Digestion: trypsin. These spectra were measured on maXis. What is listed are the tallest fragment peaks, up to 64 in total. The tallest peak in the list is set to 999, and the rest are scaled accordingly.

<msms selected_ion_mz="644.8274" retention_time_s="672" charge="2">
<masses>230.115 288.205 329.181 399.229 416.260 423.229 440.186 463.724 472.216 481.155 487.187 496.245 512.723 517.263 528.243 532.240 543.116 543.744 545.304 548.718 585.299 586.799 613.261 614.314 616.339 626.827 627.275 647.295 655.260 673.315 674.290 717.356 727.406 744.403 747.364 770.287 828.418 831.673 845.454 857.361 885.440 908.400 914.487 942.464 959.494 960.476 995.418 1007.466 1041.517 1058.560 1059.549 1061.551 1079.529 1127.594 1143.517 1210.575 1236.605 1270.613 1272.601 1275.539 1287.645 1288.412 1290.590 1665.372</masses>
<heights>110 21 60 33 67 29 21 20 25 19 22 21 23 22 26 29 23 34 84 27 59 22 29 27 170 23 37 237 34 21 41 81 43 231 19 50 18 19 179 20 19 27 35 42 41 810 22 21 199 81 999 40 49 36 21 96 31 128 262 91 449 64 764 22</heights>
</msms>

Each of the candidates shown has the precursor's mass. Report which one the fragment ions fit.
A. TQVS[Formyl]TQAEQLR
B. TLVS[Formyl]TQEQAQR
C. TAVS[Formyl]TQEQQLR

Candidate A, TQVS[Formyl]TQAEQLR. How many b and y ions does each candidate match? 12 for A, 0 for B and 2 for C.

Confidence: highly likely
Fragment matches:
1059.549,y9
960.476,y8
744.403,y6
1041.517,y9-H2O
845.454,y7
616.339,y5
230.115,b2
545.304,y4
416.260,y3
329.181,b3
585.299,y10-H2O^2
942.464,y8-H2O
399.229,y3-NH3
423.229,y7^2
673.315,b6
288.205,y2
828.418,y7-NH3